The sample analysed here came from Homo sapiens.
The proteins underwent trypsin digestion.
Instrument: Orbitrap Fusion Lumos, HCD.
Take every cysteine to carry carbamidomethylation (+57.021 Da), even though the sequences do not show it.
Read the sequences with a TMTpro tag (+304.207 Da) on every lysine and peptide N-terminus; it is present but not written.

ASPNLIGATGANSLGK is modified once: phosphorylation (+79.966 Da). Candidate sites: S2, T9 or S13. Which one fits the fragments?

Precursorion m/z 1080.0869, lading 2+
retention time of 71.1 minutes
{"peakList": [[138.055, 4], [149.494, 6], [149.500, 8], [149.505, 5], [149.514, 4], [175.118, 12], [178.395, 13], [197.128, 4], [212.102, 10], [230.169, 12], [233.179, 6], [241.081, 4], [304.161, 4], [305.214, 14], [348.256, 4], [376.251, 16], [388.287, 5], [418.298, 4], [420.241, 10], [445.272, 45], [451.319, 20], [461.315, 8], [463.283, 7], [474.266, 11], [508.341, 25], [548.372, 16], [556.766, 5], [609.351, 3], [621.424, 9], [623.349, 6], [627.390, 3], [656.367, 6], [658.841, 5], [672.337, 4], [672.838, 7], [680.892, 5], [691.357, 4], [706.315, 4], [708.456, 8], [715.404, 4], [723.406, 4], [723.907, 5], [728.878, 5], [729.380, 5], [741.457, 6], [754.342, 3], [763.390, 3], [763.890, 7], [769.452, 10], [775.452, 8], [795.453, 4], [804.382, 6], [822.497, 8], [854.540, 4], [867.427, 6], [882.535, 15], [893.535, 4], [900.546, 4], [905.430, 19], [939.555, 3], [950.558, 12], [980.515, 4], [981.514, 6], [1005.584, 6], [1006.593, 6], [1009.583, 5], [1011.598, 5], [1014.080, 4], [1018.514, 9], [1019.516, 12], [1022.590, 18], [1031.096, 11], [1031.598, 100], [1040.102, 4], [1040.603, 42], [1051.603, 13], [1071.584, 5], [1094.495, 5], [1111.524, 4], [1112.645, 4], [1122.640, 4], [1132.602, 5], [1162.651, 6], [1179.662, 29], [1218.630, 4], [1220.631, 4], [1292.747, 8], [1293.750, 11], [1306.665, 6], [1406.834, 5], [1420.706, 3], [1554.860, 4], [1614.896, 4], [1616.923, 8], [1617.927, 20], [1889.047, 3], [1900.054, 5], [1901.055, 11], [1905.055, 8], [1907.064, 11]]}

AS(ph)PNLIGATGANSLGK, with S2 as the site. Placement on S2 fits y8 at 1051.603, y10 at 1179.662 and y14 at 1616.923; placement on T9 does not. For y7 at 950.558, y8 at 1051.603 and y10 at 1179.662, S2 gives a match and placement on S13 gives none.

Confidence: 99%
Peak labels: tag ion = 305.214; a1 = 348.256; b1 = 376.251; b2-H3PO4 = 445.272; y1 = 451.319; y2 = 508.341; y3 = 621.424; b4-H3PO4 = 656.367; y4 = 708.456; b4 = 754.342; b5-H3PO4 = 769.452; y5 = 822.497; b5 = 867.427; b6-H3PO4 = 882.535; y6 = 893.535; b7-H3PO4 = 939.555; y7 = 950.558; b6 = 980.515; b7-H2O = 1019.516; precursor-H3PO4^2 = 1031.096; y8 = 1051.603; precursor-NH3^2 = 1071.584; y9 = 1122.640; y10 = 1179.662; y11 = 1292.747; y11 13C = 1293.750; y14 = 1616.923